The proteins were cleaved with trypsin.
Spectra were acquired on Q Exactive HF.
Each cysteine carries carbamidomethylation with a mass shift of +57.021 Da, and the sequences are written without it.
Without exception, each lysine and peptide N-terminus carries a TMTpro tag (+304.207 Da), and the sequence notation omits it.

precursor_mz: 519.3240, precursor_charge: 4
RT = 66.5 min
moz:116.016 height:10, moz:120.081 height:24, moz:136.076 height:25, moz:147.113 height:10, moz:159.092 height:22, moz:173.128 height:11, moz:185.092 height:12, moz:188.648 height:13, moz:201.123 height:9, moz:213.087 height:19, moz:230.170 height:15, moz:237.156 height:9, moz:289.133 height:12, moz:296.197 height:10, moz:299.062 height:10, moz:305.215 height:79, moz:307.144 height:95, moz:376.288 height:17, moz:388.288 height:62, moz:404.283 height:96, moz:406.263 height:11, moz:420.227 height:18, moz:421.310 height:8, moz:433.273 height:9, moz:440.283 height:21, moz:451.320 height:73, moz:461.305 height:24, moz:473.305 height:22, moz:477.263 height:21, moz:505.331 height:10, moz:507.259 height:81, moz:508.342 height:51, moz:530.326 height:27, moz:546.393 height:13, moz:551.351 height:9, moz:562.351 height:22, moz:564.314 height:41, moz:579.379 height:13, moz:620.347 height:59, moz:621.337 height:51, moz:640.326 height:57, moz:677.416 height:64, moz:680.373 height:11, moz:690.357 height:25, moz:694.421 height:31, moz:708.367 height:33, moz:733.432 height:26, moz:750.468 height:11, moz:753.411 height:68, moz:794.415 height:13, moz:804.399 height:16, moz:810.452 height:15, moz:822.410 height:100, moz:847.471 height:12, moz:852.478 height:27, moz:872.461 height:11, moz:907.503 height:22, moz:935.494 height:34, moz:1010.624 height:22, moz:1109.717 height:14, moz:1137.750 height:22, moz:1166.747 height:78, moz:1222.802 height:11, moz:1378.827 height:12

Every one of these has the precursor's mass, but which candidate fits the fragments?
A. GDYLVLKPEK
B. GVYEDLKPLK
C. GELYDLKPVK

Answer: A, GDYLVLKPEK. b and y ions with a match: 8 for A, 3 for B and 1 for C.

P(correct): 0.99
Matched peaks:
m/z 451.320: y1 +K
m/z 677.416: y3 +PE
m/z 1109.717: y4 +K
m/z 1222.802: y5 +L
m/z 477.263: b2 +GD
m/z 640.326: b3 +Y
m/z 753.411: b4 +L
m/z 852.478: b5 +V
m/z 562.351: y2-18
m/z 136.076: immonium Y
m/z 305.215: intact tag